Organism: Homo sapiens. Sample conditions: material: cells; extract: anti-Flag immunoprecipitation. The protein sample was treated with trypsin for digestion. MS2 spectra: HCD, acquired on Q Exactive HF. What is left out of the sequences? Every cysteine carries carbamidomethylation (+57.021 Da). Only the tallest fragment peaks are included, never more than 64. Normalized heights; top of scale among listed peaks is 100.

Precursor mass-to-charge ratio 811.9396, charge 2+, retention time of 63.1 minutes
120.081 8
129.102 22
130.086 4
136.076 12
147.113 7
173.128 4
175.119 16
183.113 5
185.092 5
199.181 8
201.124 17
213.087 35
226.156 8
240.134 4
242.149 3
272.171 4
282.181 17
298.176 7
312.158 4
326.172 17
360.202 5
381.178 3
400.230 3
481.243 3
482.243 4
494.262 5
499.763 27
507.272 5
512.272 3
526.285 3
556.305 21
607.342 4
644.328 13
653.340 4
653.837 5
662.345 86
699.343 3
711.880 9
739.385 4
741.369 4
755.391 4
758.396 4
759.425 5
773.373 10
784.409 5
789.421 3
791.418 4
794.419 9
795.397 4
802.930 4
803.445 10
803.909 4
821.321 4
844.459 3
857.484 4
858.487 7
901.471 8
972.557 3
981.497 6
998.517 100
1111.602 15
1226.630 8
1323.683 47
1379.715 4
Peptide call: LSVPDIPKEHFGQR
Probability: 99%
Lower-ranked matches: none
Calculated mass: 1621.8576 Da; Mass error: +4.3 ppm; Cleavages seen: 12 of 13; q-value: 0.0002; Protein's organism: Homo sapiens; Precursor neutral mass: 1621.865 Da; Stretches of unproven order: G12-Q13
Labelled peaks:
immonium F: 120.08
a2: 173.13
y1: 175.12
b2-18: 183.11
internal PD-28: 185.09
b2: 201.12
internal PD: 213.09
internal PK: 226.16
b3-18: 282.18
internal VPD: 312.16
internal PDI: 326.17
y3: 360.20
b5-18: 494.26
y8^2: 499.76
y4: 507.27
b5: 512.27
y9^2: 556.31
b6-18: 607.34
y5: 644.33
y11-18^2: 653.34
y11-17^2: 653.84
y11^2: 662.35
y12^2: 711.88
y13^2: 755.39
y6: 773.37
precursor-18^2: 802.93
y7: 901.47
y8-17: 981.50
y8: 998.52
y9: 1111.60
y10: 1226.63
y11: 1323.68